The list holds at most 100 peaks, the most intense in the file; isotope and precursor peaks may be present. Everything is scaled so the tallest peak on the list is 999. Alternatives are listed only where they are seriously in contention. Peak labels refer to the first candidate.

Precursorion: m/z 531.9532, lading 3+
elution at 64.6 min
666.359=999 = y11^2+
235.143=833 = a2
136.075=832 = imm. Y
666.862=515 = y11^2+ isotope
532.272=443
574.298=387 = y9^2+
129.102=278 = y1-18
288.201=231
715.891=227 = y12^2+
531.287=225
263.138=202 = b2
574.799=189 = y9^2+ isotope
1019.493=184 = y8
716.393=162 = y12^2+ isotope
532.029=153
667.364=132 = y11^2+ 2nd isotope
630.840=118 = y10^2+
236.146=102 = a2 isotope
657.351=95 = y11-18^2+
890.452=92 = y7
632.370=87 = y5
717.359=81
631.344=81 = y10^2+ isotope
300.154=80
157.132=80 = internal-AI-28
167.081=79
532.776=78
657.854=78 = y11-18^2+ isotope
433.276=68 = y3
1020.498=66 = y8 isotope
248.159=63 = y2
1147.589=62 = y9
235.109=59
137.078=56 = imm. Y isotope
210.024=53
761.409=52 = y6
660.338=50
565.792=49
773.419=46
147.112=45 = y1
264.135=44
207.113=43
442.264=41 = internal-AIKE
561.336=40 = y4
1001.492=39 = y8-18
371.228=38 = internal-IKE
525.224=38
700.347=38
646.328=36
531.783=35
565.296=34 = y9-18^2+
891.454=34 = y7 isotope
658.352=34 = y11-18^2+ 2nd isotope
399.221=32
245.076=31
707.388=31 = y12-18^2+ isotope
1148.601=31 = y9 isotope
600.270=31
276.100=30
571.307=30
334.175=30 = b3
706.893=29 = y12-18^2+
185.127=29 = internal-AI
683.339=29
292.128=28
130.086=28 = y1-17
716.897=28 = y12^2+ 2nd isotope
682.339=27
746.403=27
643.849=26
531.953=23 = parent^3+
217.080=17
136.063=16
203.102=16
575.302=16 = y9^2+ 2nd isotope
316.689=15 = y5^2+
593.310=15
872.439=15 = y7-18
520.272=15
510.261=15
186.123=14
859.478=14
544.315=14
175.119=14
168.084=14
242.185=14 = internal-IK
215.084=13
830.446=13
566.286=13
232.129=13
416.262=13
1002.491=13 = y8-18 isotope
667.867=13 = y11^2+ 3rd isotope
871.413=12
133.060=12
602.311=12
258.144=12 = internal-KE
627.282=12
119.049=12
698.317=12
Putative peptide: YVAIKEEEAQK(+57.02)TK
Match probability: 90%
PTMs: carbamidomethylation on K11
Elemental formula: C70H116N18O24
Intensity explained: 73%
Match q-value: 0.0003
Observed mass: 1592.838 Da
Residues whose order the peaks leave open: none

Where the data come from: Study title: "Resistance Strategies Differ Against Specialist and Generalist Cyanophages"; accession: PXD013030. Conditions of this sample: organism: Synechococcus; treatment: cyanophage infection. Digested with trypsin. Fragment spectra were generated by HCD and measured on Q Exactive.